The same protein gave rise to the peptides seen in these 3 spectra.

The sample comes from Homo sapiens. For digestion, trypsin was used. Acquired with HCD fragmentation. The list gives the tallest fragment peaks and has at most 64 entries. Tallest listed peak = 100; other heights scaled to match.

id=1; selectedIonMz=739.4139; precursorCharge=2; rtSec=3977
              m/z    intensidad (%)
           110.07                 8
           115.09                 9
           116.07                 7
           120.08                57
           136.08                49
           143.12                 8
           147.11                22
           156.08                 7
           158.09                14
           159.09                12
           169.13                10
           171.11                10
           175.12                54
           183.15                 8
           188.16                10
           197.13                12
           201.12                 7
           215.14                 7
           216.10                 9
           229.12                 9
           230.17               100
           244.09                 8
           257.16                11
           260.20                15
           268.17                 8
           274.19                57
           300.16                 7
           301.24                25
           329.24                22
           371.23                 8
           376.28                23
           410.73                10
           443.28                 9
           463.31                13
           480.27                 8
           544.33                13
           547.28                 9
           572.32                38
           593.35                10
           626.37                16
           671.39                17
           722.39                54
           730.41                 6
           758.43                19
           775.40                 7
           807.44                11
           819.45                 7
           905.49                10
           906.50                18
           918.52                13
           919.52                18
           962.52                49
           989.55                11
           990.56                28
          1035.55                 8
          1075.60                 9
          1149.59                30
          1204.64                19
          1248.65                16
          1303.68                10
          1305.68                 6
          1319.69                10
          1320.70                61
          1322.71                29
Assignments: 230.17 is cleaved tag, 274.19 is y2, 120.08 is imm. F, 175.12 is y1, 962.52 is b7, 572.32 is b3, 1149.59 is y10, 301.24 is a1, 329.24 is b1, 758.43 is b5, 1204.64 is b9, 906.50 is y8, 671.39 is b4, 158.09 is y1-NH3, 544.33 is a3, 257.16 is y2-NH3, 807.44 is y7, 905.49 is b6, 171.11 is internal GI, 1075.60 is b8, 443.28 is b2, 216.10 is internal NE-CO, 229.12 is internal EV, 143.12 is internal GI-CO, 244.09 is internal NE, 1035.55 is y9, 300.16 is internal GIE, 201.12 is internal EV-CO, 730.41 is p-H2O++
Putative peptide: (+229.16)-VNEVSFGIEVR (99%)

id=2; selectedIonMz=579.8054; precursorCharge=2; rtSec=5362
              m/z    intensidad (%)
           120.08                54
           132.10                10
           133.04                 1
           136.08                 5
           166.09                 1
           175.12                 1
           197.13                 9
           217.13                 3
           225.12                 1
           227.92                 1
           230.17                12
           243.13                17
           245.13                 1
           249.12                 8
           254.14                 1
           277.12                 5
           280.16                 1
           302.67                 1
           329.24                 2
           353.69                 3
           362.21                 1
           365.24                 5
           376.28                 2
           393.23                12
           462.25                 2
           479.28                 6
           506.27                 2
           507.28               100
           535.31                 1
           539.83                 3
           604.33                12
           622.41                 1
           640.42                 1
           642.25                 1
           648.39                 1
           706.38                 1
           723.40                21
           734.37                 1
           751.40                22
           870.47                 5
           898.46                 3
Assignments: 507.28 is b2, 120.08 is imm. F, 751.40 is b4, 723.40 is a4, 243.13 is y2-H2O, 393.23 is b1, 604.33 is b3, 230.17 is cleaved tag, 132.10 is y1, 249.12 is internal FE-CO, 479.28 is a2, 277.12 is internal FE, 365.24 is a1, 870.47 is a5, 136.08 is imm. Y, 217.13 is internal PF-CO, 898.46 is b5, 734.37 is b4-NH3, 245.13 is internal PF
Putative peptide: (+229.16)-YNPFFEL (99%)

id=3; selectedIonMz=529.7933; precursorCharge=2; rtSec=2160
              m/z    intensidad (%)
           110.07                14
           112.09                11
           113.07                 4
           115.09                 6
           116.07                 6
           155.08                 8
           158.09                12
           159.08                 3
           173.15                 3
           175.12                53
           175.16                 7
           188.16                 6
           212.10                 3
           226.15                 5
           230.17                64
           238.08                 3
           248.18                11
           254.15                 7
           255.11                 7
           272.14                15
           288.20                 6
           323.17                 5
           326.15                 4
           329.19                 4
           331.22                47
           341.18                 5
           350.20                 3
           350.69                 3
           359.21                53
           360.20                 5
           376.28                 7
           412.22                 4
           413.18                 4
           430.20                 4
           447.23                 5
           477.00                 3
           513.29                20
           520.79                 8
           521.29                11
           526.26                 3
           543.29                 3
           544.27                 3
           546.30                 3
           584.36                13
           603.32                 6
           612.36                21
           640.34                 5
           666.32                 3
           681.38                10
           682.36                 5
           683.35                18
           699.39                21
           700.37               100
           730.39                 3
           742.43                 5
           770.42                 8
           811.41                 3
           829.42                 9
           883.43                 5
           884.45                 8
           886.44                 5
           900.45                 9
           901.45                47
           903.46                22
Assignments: 700.37 is y7, 230.17 is cleaved tag, 175.12 is y1, 359.21 is b1, 331.22 is a1, 612.36 is b4, 699.39 is b5, 513.29 is b3, 683.35 is y7-NH3, 272.14 is y2-NH3, 584.36 is a4, 158.09 is y1-NH3, 112.09 is imm. R-NH3, 521.29 is p-H2O++ iso1, 681.38 is b5-H2O, 520.79 is p-H2O++, 770.42 is b6, 155.08 is internal PG, 254.15 is internal PGV, 603.32 is y6, 447.23 is y4, 682.36 is y7-H2O, 341.18 is internal PGVS, 360.20 is y3, 742.43 is a6, 412.22 is internal PGVSA, 430.20 is y4-NH3, 526.26 is internal PGVSAN, 546.30 is y5, 159.08 is internal SA, 350.69 is y7++
Putative peptide: (+229.16)-EPGVSANR (99%)

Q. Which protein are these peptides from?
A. Bridge-like lipid transfer protein family member 3A (BLTP3A, Q6BDS2).

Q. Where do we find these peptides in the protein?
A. EPGVSANR (343-350), VNEVSFGIEVR (1197-1207), YNPFFEL (1434-1440).

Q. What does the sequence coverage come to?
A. 26 of 1440 residues covered (2%).